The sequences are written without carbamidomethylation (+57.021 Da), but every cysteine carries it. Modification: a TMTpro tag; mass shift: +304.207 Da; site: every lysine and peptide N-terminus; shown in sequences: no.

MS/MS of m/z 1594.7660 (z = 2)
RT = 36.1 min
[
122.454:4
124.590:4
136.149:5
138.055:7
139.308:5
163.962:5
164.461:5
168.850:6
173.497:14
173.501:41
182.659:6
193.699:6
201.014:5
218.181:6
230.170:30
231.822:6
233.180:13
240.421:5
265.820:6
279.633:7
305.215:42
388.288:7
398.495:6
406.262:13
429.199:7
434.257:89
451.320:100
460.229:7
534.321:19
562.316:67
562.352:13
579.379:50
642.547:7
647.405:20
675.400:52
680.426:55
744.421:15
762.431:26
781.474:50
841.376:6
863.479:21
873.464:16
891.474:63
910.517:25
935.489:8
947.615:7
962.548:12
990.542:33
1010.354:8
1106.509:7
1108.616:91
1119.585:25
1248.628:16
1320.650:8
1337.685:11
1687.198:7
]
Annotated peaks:
y1 +K	451.320
y2 +Q	579.379
y3 +T	680.426
y4 +T	781.474
y5 +E	910.517
y7 +PT	1108.616
y10 +GGD	1337.685
b1 +E	434.257
b2 +Q	562.316
b3 +L	675.400
b4 +S	762.431
b5 +E	891.474
b6 +V	990.542
b7 +E	1119.585
b8 +E	1248.628
y2-NH3	562.352
y10-NH3	1320.650
b4-H2O	744.421
b5-H2O	873.464
a1	406.262
a2	534.321
a3	647.405
a5	863.479
a6	962.548
internal-PTET	429.199
intact tag	305.215
Top hit: EQLSEVEESGEDSQGGDPTETTQK
Confidence in the match: 0.99
Calculated monoisotopic mass: 3187.5138 Da; Precursor mass error: +1.2 ppm; Order taken from the database: S9-Q14, G15-D17, P18-T19

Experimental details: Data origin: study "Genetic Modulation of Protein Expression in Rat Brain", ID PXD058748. The sample was obtained from Rattus norvegicus. Protease for the digest: trypsin. These are HCD spectra acquired on Orbitrap Fusion.